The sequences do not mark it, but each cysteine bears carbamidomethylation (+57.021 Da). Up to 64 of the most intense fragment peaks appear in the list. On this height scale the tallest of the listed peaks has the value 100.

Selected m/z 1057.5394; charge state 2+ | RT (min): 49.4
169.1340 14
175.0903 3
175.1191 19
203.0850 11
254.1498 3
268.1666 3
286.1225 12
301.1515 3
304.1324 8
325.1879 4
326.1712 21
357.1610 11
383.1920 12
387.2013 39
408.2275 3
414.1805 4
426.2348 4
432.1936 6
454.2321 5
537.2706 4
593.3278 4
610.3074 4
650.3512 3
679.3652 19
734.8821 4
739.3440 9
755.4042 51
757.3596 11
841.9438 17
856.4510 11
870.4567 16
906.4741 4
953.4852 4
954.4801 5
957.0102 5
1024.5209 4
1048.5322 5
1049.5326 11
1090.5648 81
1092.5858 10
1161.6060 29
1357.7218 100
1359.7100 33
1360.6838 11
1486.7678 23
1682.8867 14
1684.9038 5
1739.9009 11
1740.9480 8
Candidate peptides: {"AMTAGPVEPVAPHTPATVPDR": "99%"}
Elemental formula: C92H148N26O29S
Theoretical neutral mass: 2113.0626 Da
Precursor mass error: +0.8 ppm
Matched intensity: 82%
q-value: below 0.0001
Protein match: Uncharacterized protein (Pden_0255, A1AYM5)
Protein positions: 50-70
Neutral mass: 2113.064 Da
Order taken from the database: A1-M2, P6-V7, P9-V10, P12-H13, P15-V18, P19-D20
Assignments: [(1357.7218, "y13+"), (1090.5648, "y10+"), (755.4042, "y7+"), (387.2013, "y3+"), (1161.6060, "y11+"), (1486.7678, "y14+"), (326.1712, "internal PVE"), (175.1191, "y1+"), (679.3652, "y13++"), (841.9438, "y16++"), (870.4567, "y17++"), (1682.8867, "y16+"), (286.1225, "b3-H2O+"), (383.1920, "internal GPVE"), (357.1610, "b4-H2O+"), (757.3596, "b8+"), (856.4510, "y8+"), (203.0850, "b2+"), (1739.9009, "y17+"), (739.3440, "b8-H2O+"), (304.1324, "b3+"), (432.1936, "b5+"), (1048.5322, "parent-H2O++"), (414.1805, "b5-H2O+"), (610.3074, "b7-H2O+"), (953.4852, "b10+"), (593.3278, "internal PVEPVA"), (537.2706, "y10-NH3++"), (325.1879, "internal AGPV"), (734.8821, "y14-H2O++"), (1024.5209, "b11+"), (254.1498, "internal GPV"), (268.1666, "internal PVA"), (175.0903, "a2+")]

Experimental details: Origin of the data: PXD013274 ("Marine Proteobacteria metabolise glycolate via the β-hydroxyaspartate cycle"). The origin of the sample is Paracoccus denitrificans PD1222. Recorded for this sample: strain: PD1222; material: cells; time: mid-exponential phase; extract: SDS lysate, tryptic peptides (SP3). Protease for the digest: trypsin. The mass spectrometer used for acquisition was Q Exactive.